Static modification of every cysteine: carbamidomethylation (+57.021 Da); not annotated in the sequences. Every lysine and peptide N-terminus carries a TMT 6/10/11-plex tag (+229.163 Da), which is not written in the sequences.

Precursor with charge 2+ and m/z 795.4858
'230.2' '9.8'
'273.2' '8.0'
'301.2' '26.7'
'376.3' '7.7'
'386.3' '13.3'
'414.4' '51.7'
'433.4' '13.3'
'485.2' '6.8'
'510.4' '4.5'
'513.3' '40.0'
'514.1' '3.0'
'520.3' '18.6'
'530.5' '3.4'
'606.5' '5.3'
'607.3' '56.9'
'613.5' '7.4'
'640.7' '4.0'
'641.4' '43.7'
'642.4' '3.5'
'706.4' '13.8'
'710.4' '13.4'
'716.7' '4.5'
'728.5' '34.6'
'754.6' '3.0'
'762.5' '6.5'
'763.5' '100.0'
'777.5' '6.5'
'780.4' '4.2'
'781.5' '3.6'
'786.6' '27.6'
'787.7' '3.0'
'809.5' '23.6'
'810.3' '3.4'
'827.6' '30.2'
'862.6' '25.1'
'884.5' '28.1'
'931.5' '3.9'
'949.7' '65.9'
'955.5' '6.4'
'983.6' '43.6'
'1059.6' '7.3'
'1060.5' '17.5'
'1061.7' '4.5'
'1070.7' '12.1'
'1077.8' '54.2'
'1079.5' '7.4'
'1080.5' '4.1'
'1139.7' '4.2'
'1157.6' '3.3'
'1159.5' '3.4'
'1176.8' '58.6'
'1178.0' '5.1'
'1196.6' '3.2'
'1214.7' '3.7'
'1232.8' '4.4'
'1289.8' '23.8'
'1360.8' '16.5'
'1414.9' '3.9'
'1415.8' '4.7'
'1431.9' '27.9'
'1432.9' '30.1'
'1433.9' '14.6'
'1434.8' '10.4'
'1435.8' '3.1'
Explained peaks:
- a1, 273.2
- b1, 301.2
- y1, 376.3
- a2, 386.3
- b2, 414.4
- y2, 433.4
- b3, 513.3
- y3, 520.3
- y4, 607.3
- a4, 613.5
- b4, 641.4
- b4 isotope, 642.4
- y5, 706.4
- b5-H2O, 710.4
- b5, 728.5
- y6, 763.5
- parent-H2O^2, 786.6
- b6-H2O, 809.5
- b6-H2O isotope, 810.3
- b6, 827.6
- y7, 862.6
- b7, 884.5
- y8-H2O, 931.5
- y8, 949.7
- b8, 983.6
- y9-H2O, 1059.6
- y9-NH3, 1060.5
- y9-NH3 isotope, 1061.7
- b9, 1070.7
- y9, 1077.8
- b10-H2O, 1139.7
- b10, 1157.6
- y10, 1176.8
- y10 isotope, 1178.0
- b11-H2O, 1196.6
- b11, 1214.7
- y11, 1289.8
Proposed peptide: AIVQSVGVSSGK (0.99)
Calculated monoisotopic mass: 1588.9554 Da
Precursor error: +1.0 ppm
Bond coverage: 11 of 11
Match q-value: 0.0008
Protein match: Apoptosis-inducing factor 1, mitochondrial (AIFM1, O95831)
Residues: 367-378
Taxon: Homo sapiens
Cleavage: one end was not made by the enzyme
Order not shown by the fragments: none

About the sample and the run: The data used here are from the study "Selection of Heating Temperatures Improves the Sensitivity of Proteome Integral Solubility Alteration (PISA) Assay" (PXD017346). The sample under study is from Homo sapiens. Experimental condition: material: cell line lysate. Digestion protease: trypsin. Instrument and fragmentation method: Orbitrap Fusion, CID. Expect fragment mass errors of up to 0.5 m/z.